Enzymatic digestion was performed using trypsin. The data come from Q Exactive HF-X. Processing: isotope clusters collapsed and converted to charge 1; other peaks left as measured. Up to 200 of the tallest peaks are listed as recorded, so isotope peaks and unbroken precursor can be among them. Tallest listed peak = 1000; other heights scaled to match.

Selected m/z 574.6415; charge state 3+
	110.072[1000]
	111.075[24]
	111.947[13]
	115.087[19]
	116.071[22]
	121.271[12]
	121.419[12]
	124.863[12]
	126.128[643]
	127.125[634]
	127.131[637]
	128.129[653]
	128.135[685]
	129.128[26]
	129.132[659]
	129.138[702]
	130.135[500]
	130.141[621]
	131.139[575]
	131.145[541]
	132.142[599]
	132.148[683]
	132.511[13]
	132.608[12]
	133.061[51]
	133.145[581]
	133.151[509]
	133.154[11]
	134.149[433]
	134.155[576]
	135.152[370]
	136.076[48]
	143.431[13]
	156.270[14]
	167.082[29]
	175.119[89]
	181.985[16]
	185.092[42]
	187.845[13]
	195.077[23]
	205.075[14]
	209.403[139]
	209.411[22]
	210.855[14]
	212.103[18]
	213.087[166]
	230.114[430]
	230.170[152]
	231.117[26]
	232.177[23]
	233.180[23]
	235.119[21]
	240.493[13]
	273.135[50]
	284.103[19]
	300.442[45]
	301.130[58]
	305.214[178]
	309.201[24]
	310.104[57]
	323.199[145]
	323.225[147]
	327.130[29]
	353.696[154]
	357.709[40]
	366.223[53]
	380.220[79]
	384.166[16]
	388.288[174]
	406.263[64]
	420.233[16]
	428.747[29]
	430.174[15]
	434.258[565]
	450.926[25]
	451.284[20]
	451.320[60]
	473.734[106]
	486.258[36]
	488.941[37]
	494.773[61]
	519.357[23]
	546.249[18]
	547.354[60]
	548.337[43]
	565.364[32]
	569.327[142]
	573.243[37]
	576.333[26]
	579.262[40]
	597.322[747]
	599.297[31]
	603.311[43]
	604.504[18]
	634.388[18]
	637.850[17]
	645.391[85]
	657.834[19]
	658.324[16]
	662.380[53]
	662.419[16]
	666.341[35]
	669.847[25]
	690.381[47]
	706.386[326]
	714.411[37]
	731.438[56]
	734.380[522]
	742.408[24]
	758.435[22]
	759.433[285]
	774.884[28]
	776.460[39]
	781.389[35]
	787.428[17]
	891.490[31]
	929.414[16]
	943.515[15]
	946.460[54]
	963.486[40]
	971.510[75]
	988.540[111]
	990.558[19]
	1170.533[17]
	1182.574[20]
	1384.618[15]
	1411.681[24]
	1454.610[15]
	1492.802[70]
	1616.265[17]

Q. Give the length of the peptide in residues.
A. Length: 9 residues.

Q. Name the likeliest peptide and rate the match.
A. (+304.21)-EYHPDK(+304.21)NPN - 99%

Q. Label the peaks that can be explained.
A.
* 230.114 = y2 +PN
* 776.460 = y4 +K(+304.21)N
* 891.490 = y5 +D
* 988.540 = y6 +P
* 494.773 = y6²⁺
* 434.258 = b1 +(+304.21)-E
* 597.322 = b2 +Y
* 734.380 = b3 +H
* 946.460 = b5 +PD
* 473.734 = b5²⁺
* 1492.802 = b7 +K(+304.21)N
* 212.103 = y2-H2O
* 213.087 = y2-NH3
* 327.130 = y3-NH3
* 759.433 = y4-NH3
* 380.220 = y4-NH3²⁺
* 971.510 = y6-NH3
* 486.258 = y6-NH3²⁺
* 406.263 = a1
* 569.327 = a2
* 706.386 = a3
* 235.119 = HP internal
* 273.135 = YH-CO internal
* 301.130 = YH internal
* 519.357 = K(+304.21)N-CO internal
* 547.354 = K(+304.21)N internal
* 548.337 = DK(+304.21) internal
* 645.391 = PDK(+304.21) internal
* 662.380 = DK(+304.21)N internal
* 110.072 = immonium H
* 136.076 = immonium Y
* 305.214 = tag ion
* 126.128 = reporter
* 127.125 = reporter
* 127.131 = reporter
* 128.129 = reporter
* 128.135 = reporter
* 129.128 = reporter
* 129.132 = reporter
* 129.138 = reporter
* 130.135 = reporter
* 130.141 = reporter
* 131.139 = reporter
* 131.145 = reporter
* 132.142 = reporter
* 132.148 = reporter
* 133.145 = reporter
* 133.151 = reporter
* 133.154 = reporter
* 134.149 = reporter
* 134.155 = reporter
* 135.152 = reporter
* 111.075 = immonium H M+1
* 231.117 = y2 M+1

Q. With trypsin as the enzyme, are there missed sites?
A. The sequence shows 1: after K6.